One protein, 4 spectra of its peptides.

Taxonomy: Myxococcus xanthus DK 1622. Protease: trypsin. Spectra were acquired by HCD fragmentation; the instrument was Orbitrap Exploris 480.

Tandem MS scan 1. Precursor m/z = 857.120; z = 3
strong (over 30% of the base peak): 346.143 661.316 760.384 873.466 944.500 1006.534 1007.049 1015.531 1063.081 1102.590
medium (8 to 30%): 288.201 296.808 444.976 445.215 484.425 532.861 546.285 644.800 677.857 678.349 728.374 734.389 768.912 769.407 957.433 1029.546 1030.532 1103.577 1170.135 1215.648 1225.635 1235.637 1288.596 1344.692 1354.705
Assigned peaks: 288.201 -> y2 | 346.143 -> b3 | 445.215 -> b4 | 546.285 -> y4 | 661.316 -> y5 | 677.857 -> b12^2 | 734.389 -> b13^2 | 760.384 -> y6 | 768.912 -> b14-H2O^2 | 769.407 -> b14-NH3^2 | 873.466 -> y7 | 944.500 -> y8 | 1006.534 -> y18^2 | 1015.531 -> y9 | 1029.546 -> b9 | 1063.081 -> y19^2 | 1102.590 -> y10 | 1170.135 -> y21^2 | 1215.648 -> y11 | 1235.637 -> y22^2 | 1344.692 -> y12 | 1354.705 -> b12
Peptide matches:
#1 VMDVLVDRTPVELSAALVDEEIR: very high

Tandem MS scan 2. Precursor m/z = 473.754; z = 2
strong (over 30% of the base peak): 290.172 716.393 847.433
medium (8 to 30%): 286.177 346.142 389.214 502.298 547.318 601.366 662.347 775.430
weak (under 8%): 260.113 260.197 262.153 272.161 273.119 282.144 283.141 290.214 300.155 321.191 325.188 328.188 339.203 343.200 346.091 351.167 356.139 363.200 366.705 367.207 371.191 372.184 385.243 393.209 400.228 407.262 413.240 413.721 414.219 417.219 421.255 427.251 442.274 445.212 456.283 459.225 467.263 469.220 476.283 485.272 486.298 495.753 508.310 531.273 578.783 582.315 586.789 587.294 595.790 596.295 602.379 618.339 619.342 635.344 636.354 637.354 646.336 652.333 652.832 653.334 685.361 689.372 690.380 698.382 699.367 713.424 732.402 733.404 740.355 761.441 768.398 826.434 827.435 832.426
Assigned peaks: 273.119 -> y2-NH3 | 328.188 -> int. DVL | 346.142 -> b3 | 372.184 -> y3-NH3 | 389.214 -> y3 | 417.219 -> a4 | 445.212 -> b4 | 459.225 -> int. MDVL | 485.272 -> y4-NH3 | 502.298 -> y4 | 601.366 -> y5 | 698.382 -> y6-H2O | 699.367 -> y6-NH3 | 716.393 -> y6 | 847.433 -> y7
Peptide matches:
#1 VMDVLVDR: very high
Likely also present: LLEAYHAAFGPAR (3+), giving 400.228 -> y4 | 618.339 -> y6 | 689.372 -> y7 | 826.434 -> y8

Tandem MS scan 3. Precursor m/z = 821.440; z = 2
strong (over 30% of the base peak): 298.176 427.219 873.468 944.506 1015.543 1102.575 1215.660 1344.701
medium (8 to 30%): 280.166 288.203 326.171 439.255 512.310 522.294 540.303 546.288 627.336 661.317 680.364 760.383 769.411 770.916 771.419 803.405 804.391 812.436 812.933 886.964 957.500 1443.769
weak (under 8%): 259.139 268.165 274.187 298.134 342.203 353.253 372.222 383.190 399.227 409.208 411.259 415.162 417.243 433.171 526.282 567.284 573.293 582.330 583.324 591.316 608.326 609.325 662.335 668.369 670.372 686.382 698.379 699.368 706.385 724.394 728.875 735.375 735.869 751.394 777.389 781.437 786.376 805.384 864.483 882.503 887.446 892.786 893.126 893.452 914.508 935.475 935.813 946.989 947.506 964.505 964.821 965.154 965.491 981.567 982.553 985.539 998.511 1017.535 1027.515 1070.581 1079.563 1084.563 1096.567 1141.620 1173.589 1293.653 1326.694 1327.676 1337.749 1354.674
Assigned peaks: 280.166 -> b3-H2O | 288.203 -> y2 | 298.176 -> b3 | 326.171 -> int. PVE | 342.203 -> int. VEL | 399.227 -> a4 | 409.208 -> b4-H2O | 417.243 -> y3 | 427.219 -> b4 | 439.255 -> int. PVEL | 512.310 -> a5 | 522.294 -> b5-H2O | 540.303 -> b5 | 546.288 -> y4 | 609.325 -> b6-H2O | 627.336 -> b6 | 661.317 -> y5 | 680.364 -> b7-H2O | 698.379 -> b7 | 751.394 -> b8-H2O | 760.383 -> y6 | 769.411 -> b8 | 770.916 -> y14^2 | 771.419 -> y14^2 iso1 | 812.436 -> parent-H2O^2 | 812.933 -> parent-NH3^2 | 864.483 -> b9-H2O | 873.468 -> y7 | 944.506 -> y8 | 981.567 -> b10 | 998.511 -> y9-NH3 | 1015.543 -> y9 | 1084.563 -> y10-H2O | 1102.575 -> y10 | 1215.660 -> y11 | 1326.694 -> y12-H2O | 1327.676 -> y12-NH3 | 1344.701 -> y12 | 1354.674 -> b13 | 1443.769 -> y13
Peptide matches:
#1 TPVELSAALVDEEIR: very high

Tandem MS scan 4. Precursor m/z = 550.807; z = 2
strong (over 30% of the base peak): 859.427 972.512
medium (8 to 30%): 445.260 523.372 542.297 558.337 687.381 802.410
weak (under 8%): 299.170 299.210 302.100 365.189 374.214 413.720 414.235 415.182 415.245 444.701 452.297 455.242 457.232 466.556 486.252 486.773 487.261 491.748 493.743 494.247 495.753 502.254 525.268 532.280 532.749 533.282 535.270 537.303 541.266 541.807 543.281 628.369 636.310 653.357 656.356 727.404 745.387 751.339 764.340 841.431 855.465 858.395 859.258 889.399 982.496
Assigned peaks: 299.210 -> b3 | 302.100 -> int. GDE | 374.214 -> y3 | 414.235 -> b4 | 415.182 -> int. LGDE | 445.260 -> y4 | 455.242 -> b9-NH3^2 | 525.268 -> b5-H2O | 541.807 -> parent-H2O^2 | 542.297 -> parent-NH3^2 | 543.281 -> b5 | 558.337 -> y5 | 628.369 -> a6 | 656.356 -> b6 | 687.381 -> y6 | 727.404 -> b7 | 802.410 -> y7 | 841.431 -> y8-H2O | 855.465 -> b8 | 859.427 -> y8 | 972.512 -> y9
Peptide matches:
#1 KLGDELAQAR: very high

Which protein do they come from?
FKBP-type peptidyl-prolyl isomerase, trigger factor family (MXAN_1178, Q1DD35).

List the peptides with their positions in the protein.
KLGDELAQAR (247-256), VMDVLVDR (268-275), VMDVLVDRTPVELSAALVDEEIR (268-290), TPVELSAALVDEEIR (276-290).

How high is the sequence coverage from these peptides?
33 of 410 residues; coverage 8%.